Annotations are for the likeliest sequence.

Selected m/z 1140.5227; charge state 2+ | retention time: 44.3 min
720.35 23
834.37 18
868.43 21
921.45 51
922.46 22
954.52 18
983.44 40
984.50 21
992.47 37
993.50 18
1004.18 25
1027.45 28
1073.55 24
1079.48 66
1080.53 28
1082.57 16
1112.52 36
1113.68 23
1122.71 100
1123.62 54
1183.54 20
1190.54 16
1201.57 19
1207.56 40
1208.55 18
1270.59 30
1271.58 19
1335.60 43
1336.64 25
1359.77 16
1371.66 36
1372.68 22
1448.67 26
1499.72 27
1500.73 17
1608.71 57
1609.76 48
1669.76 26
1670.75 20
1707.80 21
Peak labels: y11 1079.48, y15 1608.71, y9 921.45, y15 13C 1609.76, y13 1335.60, y12 1207.56, y10 992.47, b11-H2O 1270.59, y11 13C 1080.53, y14 1448.67, y13 13C 1336.64, y19^2+ 1004.18, b9 1073.55, y7 720.35, y9 13C 922.46, y16 1707.80, b10-H2O 1183.54, b10 1201.57, y10 13C 993.50, y8 834.37, y12 13C 1208.55, y12-NH3 1190.54, b12 1359.77
What it could be:
1. LC(cam)IGEVC(cam)LQQSASNTANSDGR, very high
Molecular formula: C89H150N30O36S2
Monoisotopic mass: 2279.0270 Da
Error: +1.7 ppm
Intensity explained: 57%
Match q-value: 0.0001
Observed mass: 2279.031 Da

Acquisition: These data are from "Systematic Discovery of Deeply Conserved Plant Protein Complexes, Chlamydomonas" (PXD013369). Species of origin: Chlamydomonas reinhardtii. The sample: run type: fraction series; material: whole cells; fraction: 50. The enzyme used for digestion was trypsin. MS2 fragmentation method: CID. Fragment m/z values are accurate only to about 0.5.